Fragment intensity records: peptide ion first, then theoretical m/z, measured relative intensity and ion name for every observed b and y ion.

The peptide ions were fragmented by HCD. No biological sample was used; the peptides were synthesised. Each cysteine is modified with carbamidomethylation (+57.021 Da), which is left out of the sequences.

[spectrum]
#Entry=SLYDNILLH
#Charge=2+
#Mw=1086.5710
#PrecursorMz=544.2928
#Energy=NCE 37
156.077(1.000) <y1>, 201.123(0.280) <b2>, 269.161(0.540) <y2>, 364.187(0.010) <b3>
382.245(0.260) <y3>, 495.329(0.060) <y4>, 609.372(0.110) <y5>, 706.341(0.080) <b6>
724.399(0.190) <y6>, 819.425(0.040) <b7>, 887.462(0.200) <y7>

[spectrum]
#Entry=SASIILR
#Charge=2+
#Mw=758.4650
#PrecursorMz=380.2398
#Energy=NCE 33
159.076(0.350) <b2>, 175.119(0.360) <y1>, 246.108(0.070) <b3>, 288.203(0.160) <y2>
401.287(0.630) <y3>, 514.371(0.260) <y4>, 601.403(1.000) <y5>, 672.440(0.080) <y6>

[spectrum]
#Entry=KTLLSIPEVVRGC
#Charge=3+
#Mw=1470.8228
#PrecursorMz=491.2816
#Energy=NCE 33
179.048(0.040) <y1>, 230.150(0.030) <b2>, 236.070(0.030) <y2>, 295.658(0.010) <y5^2>
343.234(0.040) <b3>, 392.171(0.110) <y3>, 408.705(1.000) <y7^2>, 456.318(0.080) <b4>
491.239(0.520) <y4>, 543.350(0.320) <b5>, 590.308(0.870) <y5>, 656.434(0.280) <b6>
719.350(0.730) <y6>, 816.403(0.670) <y7>, 882.529(0.050) <b8>

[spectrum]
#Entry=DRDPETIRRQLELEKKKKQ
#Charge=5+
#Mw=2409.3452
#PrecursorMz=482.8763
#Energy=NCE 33
147.076(0.200) <y1>, 266.184(0.080) <y4^2>, 272.135(0.090) <b2>, 275.171(0.080) <y2>
330.232(0.330) <y5^2>, 380.535(0.030) <b9^3>, 387.162(1.000) <b3>, 403.266(0.150) <y3>
423.222(0.010) <b10^3>, 451.295(0.040) <y7^2>, 484.215(0.060) <b4>, 503.930(0.190) <b12^3>
515.816(0.020) <y8^2>, 531.361(0.130) <y4>, 541.625(0.100) <b13^3>, 584.639(0.540) <b14^3>
600.039(0.010) <y14^3>, 613.258(0.100) <b5>, 627.338(0.190) <b15^3>, 659.456(0.020) <y5>
670.036(0.070) <b16^3>, 712.734(0.050) <b17^3>, 713.746(0.010) <y17^3>

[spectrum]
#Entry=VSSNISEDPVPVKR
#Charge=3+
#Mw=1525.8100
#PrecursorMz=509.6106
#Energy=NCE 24
175.119(0.040) <y1>, 187.108(0.230) <b2>, 250.171(0.130) <y4^2>, 303.214(0.010) <y2>
348.232(0.290) <y6^2>, 388.183(0.040) <b4>, 405.745(0.060) <y7^2>, 470.267(0.060) <y8^2>
499.335(0.470) <y4>, 501.267(0.090) <b5>, 513.783(0.560) <y9^2>, 570.325(0.190) <y10^2>
627.346(0.170) <y11^2>, 670.862(0.920) <y12^2>, 695.456(0.180) <y6>, 714.378(1.000) <y13^2>
810.483(0.040) <y7>, 832.368(0.140) <b8>, 929.421(0.030) <b9>, 939.526(0.020) <y8>
1026.558(0.070) <y9>

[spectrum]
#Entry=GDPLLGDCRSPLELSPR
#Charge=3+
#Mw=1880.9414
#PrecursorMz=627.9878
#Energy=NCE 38
173.056(0.030) <b2>, 175.119(0.230) <y1>, 270.108(0.140) <b3>, 272.172(0.090) <y2>
359.204(0.070) <y3>, 383.193(0.070) <b4>, 472.288(0.180) <y4>, 496.277(0.080) <b5>
527.804(0.020) <y9^2>, 553.298(0.030) <b6>, 601.330(0.060) <y5>, 607.819(1.000) <y10^2>
665.333(0.060) <y11^2>, 668.325(0.010) <b7>, 693.843(0.500) <y12^2>, 714.414(0.030) <y6>
750.385(0.800) <y13^2>, 762.380(0.010) <b14^2>, 806.927(0.330) <y14^2>, 811.467(0.180) <y7>
855.454(0.100) <y15^2>, 898.499(0.160) <y8>

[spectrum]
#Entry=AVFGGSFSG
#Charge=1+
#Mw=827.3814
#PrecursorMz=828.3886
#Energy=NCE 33
163.071(0.340) <y2>, 171.113(1.000) <b2>, 310.140(0.730) <y3>, 318.181(0.450) <b3>
375.203(0.280) <b4>, 397.172(0.110) <y4>, 432.224(0.260) <b5>, 454.193(0.160) <y5>
511.215(0.370) <y6>, 519.256(0.650) <b6>, 658.283(0.690) <y7>, 666.325(0.190) <b7>
753.357(0.130) <b8>